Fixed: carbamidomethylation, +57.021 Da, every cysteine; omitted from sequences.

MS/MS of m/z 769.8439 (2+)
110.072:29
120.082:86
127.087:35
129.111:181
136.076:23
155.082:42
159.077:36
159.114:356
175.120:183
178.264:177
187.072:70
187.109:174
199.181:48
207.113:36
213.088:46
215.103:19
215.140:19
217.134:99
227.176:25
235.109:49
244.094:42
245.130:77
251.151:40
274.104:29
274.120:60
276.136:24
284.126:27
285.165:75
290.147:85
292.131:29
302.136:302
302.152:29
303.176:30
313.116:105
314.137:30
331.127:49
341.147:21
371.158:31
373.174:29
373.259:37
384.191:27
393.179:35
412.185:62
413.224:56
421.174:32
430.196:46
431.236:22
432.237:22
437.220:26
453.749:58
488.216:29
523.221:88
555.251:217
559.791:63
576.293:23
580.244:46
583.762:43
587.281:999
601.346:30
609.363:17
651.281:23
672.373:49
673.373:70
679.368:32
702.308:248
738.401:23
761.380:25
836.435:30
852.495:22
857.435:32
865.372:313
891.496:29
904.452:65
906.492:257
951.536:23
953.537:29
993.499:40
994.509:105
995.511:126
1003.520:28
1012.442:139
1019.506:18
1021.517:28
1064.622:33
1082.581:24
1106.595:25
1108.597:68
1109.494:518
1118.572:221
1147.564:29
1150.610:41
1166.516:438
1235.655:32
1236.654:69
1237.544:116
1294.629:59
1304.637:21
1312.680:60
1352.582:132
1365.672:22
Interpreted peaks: {"175.12": "y1", "290.15": "y2", "587.28": "y5", "702.31": "y6", "865.37": "y7", "1012.44": "y8", "1109.49": "y9", "555.25": "y9^2+", "1166.52": "y10", "583.76": "y10^2+", "1237.54": "y11", "1352.58": "y12", "187.11": "b2", "302.14": "b3", "373.17": "b4", "430.20": "b5", "284.13": "b3-H2O", "412.19": "b5-H2O", "159.11": "a2", "127.09": "int. GP-CO", "155.08": "int. GP", "159.08": "int. DA-CO", "187.07": "int. DA", "213.09": "int. DP", "215.10": "int. VD", "217.13": "int. PF-CO", "244.09": "int. DAG", "245.13": "int. PF", "302.15": "int. GPF", "341.15": "int. DAGP", "523.22": "int. PFYD", "120.08": "imm F", "136.08": "imm Y"}
Best candidate: SVDAGPFYDPAEDR (confidence 0.99)
Mods: none; Theoretical neutral mass: 1537.6685 Da; Mass error: +3.1 ppm; Matched intensity: 61%; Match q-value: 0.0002; Protein: Probable phosphoglycerate dehydrogenase protein (RHE_CH01024, Q2KBF2); Protein's organism: Rhizobium etli; Order not shown by the fragments: S1-V2, P10-E12

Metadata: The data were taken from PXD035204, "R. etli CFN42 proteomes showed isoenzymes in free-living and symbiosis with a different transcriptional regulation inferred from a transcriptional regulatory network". Sampled organism(s): Rhizobium etli CFN 42. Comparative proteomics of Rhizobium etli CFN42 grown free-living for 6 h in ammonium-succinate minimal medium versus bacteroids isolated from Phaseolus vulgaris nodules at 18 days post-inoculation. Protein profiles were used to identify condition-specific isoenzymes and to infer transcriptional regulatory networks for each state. The protease used was trypsin. Mass spectrometer: LTQ. Fragmentation method: HCD.